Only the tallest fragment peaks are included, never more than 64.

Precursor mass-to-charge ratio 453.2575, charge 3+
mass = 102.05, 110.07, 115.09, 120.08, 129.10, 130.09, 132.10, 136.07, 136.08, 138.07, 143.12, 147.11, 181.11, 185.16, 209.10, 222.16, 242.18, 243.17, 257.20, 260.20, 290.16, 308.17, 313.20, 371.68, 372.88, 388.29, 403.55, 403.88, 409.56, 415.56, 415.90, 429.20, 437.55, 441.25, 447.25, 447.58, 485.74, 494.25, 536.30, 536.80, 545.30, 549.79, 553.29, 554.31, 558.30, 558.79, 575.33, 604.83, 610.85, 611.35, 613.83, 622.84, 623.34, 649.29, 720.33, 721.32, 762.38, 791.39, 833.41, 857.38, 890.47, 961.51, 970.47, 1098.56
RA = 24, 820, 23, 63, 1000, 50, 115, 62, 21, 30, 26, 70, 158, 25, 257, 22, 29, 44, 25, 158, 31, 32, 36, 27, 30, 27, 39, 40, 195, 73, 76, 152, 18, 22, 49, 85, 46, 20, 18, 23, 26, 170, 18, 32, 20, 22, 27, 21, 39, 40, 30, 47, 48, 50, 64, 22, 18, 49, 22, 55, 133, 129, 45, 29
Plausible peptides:
- HAVYRDDLKKL - very strong, 99%
Formula: C61H100N18O17
Monoisotopic mass: 1356.7514 Da
Precursor mass error: -0.5 ppm
Explained intensity: 49%
Protein match: Protein S100-A8 (S100A8, P05109)
Residues: 27-37
Species: Homo sapiens
Labelled peaks:
- 110.07: imm(H)
- 132.10: y1
- 136.07: imm(Y)
- 181.11: a2
- 209.10: b2
- 242.18: y2-H2O
- 243.17: y2-NH3
- 257.20: int. KK
- 260.20: y2
- 290.16: b3-H2O
- 308.17: b3
- 371.68: b6++
- 388.29: y3
- 429.20: b7++
- 447.25: p-H2O+++
- 447.58: p-NH3+++
- 485.74: b8++
- 549.79: b9++
- 575.33: y9++
- 604.83: b10-H2O++
- 610.85: y10++
- 611.35: y10++ iso1
- 613.83: b10++
- 857.38: b7
- 970.47: b8
- 1098.56: b9

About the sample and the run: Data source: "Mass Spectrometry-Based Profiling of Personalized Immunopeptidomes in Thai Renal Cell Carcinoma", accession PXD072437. The origin of the sample is Homo sapiens. The sample: material: kidney tumour tissue; clinical group: renal cell carcinoma; extract: HLA class I immunopeptides (W6/32 immunoprecipitation); fraction: 2. No protease step here; the peptides were measured undigested. These spectra were measured on Q Exactive HF.